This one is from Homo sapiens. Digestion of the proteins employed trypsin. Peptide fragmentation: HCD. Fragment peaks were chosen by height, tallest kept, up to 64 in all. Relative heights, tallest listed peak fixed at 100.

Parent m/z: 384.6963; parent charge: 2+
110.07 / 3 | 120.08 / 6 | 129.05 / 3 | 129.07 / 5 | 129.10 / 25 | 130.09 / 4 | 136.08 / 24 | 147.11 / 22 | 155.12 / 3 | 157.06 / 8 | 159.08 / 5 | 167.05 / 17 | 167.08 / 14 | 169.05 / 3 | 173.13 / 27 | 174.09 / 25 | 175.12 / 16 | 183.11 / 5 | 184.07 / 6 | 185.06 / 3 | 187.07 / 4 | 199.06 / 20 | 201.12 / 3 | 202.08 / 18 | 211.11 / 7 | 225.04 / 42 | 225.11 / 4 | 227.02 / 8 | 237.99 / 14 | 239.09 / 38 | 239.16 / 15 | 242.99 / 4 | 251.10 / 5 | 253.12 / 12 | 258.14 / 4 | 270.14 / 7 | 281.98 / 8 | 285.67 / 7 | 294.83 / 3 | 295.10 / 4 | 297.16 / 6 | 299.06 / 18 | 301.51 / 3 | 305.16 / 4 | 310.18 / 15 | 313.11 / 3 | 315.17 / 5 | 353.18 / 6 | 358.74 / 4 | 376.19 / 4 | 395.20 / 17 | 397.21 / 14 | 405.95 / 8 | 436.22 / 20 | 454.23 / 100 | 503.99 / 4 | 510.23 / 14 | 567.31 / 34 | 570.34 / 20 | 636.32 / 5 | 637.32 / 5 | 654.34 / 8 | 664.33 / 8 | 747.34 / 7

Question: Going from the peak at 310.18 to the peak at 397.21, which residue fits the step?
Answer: The peaks are 87.03 apart, matching serine (S) with residue mass 87.03.

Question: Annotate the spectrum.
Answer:
m/z 454.23: y4
m/z 567.31: y5
m/z 174.09: a2
m/z 129.10: y1-H2O
m/z 136.08: Imm-Y
m/z 147.11: y1
m/z 436.22: y4-H2O
m/z 202.08: b2
m/z 310.18: y2
m/z 397.21: y3
m/z 654.34: y6
m/z 184.07: b2-H2O
m/z 297.16: b3-H2O
m/z 637.32: y6-NH3
m/z 315.17: b3
m/z 376.19: p-NH3++
m/z 130.09: y1-NH3
m/z 258.14: internal SIG
m/z 185.06: b2-NH3

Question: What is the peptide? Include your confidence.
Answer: NSIGSYK
Estimated confidence: 0.99
Other candidates: nothing close

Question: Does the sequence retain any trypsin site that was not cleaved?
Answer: No site was missed.

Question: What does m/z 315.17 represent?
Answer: The peak at m/z 315.17 comes from b3, that is, the first 3 residues (NSI), charge 1+.

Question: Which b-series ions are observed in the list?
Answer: b2 and b3.

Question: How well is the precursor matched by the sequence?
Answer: The expected m/z is 384.6980, making the error -4.3 ppm.